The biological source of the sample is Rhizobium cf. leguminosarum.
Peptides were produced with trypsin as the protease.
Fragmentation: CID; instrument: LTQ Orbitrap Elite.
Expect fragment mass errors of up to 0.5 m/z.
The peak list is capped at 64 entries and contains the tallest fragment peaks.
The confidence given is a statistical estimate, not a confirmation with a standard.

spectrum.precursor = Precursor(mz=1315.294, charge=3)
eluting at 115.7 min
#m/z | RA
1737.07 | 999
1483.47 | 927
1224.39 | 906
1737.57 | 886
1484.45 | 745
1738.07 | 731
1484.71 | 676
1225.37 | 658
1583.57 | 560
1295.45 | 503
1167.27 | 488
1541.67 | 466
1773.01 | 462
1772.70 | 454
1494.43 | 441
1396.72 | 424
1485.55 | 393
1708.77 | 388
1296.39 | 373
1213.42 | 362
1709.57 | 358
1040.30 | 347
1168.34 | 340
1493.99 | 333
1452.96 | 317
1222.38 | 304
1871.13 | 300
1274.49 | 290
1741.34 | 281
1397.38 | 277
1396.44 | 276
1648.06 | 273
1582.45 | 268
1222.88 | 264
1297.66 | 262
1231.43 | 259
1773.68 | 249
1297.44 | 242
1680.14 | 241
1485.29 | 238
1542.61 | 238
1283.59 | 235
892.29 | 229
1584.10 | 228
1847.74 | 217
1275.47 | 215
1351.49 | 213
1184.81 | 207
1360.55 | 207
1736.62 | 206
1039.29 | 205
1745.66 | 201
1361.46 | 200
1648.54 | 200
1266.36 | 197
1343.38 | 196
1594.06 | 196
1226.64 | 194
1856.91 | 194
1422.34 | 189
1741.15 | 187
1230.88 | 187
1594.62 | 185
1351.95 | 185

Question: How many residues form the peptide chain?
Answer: 40 residues long.

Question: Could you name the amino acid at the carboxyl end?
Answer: Lysine, written K.

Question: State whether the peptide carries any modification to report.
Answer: No, nothing to report.

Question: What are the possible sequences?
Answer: LTSVAGGGDTVSALNHAGVADGFTYVSTAGGAFLEWMEGK
Posterior probability: 0.99

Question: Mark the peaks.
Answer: 892.29 [y(7)], 1039.29 [y(8)], 1167.27 [y(10)], 1224.39 [y(11)], 1295.45 [y(12)], 1396.72 [y(13)], 1483.47 [y(14)], 1582.45 [y(15)], 1745.66 [y(16)], 1493.99 [y(29)(2+)], 1594.06 [y(31)(2+)], 1680.14 [y(33)(2+)], 1708.77 [y(34)(2+)], 1737.07 [y(35)(2+)], 1772.70 [y(36)(2+)], 1343.38 [b(15)], 1231.43 [b(26)(2+)], 1274.49 [b(27)(2+)], 1360.55 [b(29)(2+)], 1452.96 [b(32)(2+)], 1583.57 [b(34)(2+)], 1648.06 [b(35)(2+)], 1741.15 [b(36)(2+)], 1871.13 [b(38)(2+)], 1351.49 [b(29)-18(2+)], 1168.34 [y(10) M+1], 1225.37 [y(11) M+1], 1296.39 [y(12) M+1], 1484.45 [y(14) M+1]

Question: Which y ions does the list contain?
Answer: y7, y8, y10, y11, y12, y13, y14, y15, y16, y29, y31, y33, y34, y35 and y36.

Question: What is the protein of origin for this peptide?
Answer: Phosphoglycerate kinase (pgk, A0A7Y2R194, Rhizobium laguerreae), residues 367 to 406.